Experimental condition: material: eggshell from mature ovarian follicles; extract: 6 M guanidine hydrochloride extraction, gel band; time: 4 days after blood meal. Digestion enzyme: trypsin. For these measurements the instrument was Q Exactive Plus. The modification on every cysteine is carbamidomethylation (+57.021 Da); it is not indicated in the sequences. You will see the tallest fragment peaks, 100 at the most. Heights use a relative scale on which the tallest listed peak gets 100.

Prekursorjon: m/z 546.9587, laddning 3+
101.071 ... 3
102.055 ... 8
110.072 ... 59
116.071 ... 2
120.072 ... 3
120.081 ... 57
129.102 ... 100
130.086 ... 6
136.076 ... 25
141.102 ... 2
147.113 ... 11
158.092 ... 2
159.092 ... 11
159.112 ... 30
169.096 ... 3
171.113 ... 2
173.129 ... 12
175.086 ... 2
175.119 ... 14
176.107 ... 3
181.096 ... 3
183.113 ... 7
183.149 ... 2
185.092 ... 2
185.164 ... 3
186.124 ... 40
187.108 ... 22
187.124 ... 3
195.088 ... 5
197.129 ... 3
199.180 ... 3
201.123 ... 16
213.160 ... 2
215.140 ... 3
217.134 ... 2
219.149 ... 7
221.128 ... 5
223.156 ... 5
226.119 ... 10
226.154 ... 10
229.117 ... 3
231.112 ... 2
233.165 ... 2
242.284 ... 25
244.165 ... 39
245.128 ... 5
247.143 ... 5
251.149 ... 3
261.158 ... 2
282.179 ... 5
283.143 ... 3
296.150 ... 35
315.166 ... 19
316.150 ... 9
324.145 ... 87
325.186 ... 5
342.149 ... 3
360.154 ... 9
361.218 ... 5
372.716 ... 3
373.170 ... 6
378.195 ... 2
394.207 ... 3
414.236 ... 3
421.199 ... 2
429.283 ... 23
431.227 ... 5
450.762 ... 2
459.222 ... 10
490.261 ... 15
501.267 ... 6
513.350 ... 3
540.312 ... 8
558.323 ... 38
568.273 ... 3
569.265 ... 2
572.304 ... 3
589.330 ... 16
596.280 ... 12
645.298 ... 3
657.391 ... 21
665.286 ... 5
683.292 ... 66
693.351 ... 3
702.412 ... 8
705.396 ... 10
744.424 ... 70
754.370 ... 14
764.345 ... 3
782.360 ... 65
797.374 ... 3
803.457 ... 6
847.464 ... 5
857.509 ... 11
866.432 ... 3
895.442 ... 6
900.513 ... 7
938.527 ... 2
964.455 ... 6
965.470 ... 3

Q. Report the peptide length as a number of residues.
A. Number of residues: 14.

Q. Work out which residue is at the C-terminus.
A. Lysine, written K.

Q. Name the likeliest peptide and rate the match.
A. HWPFDVISVEGKPK - almost certain

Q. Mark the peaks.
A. 102.06 Imm-E, 110.07 Imm-H, 120.08 Imm-F, 129.10 y1-H2O, 130.09 y1-NH3, 147.11 y1, 159.09 Imm-W, 159.11 int(SV-CO), 169.10 int(SV-H2O), 173.13 int(IS-CO), 183.11 int(IS-H2O), 185.16 int(VI-CO), 186.12 int(GK), 187.11 int(SV), 201.12 int(IS), 213.16 int(VI), 217.13 int(PF-CO), 226.15 y2-H2O, 229.12 int(VE), 244.17 y2, 245.13 int(PF), 296.15 a2, 315.17 int(EGK), 316.15 int(SVE), 324.15 b2, 342.15 b5²⁺, 360.15 int(PFD), 372.72 y7²⁺, 373.17 int(SVEG), 414.24 int(VEGK), 421.20 b3, 429.28 y4, 459.22 int(PFDV), 540.31 y5-H2O, 558.32 y5, 572.30 int(PFDVI), 657.39 y6, 665.29 b5-H2O, 683.29 b5, 744.42 y7, 754.37 a6, 764.35 b6-H2O, 782.36 b6, 857.51 y8, 895.44 b7

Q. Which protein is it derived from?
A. Heat shock 70 kDa protein cognate 4 (110678734, Q1HQZ5), residues 89 to 102.

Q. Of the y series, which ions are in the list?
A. y1, y2, y4, y5, y6, y7 and y8.

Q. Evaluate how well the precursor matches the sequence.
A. Error -1.4 ppm vs. calculated m/z 546.9595.